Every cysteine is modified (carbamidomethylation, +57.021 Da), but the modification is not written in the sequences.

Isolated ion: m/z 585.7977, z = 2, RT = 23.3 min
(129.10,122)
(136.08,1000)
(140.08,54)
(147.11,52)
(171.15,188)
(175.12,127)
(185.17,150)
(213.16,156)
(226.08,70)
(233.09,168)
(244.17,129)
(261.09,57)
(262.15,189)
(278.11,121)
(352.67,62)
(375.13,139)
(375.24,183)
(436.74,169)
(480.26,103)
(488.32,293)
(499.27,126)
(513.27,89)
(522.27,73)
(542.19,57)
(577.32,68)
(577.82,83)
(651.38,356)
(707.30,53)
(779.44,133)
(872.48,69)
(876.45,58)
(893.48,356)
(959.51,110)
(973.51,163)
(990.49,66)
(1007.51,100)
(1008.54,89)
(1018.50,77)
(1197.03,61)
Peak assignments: 175.12 is y1 +R; 262.15 is y2 +S; 375.24 is y3 +I; 488.32 is y4 +I; 651.38 is y5 +Y; 779.44 is y6 +Q; 893.48 is y7 +N; 1007.51 is y8 +N; 278.11 is b2 +YN; 876.45 is y7-17; 990.49 is y8-17; 261.09 is b2-17; 375.13 is b3-17; 136.08 is Imm-Y
Interpretation: YNNQYIISR
ID confidence: near certain, 99%
Could also be: none found
Molecular formula: C52H79N15O16
Explained intensity: 56%
Bonds covered: 8 of 8
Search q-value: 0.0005
Measured neutral mass: 1169.581 Da

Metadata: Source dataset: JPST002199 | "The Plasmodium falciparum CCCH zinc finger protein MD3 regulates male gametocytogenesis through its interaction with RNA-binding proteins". The sample: organism: Plasmodium falciparum. Proteolysis was carried out with trypsin. Fragmentation used: HCD.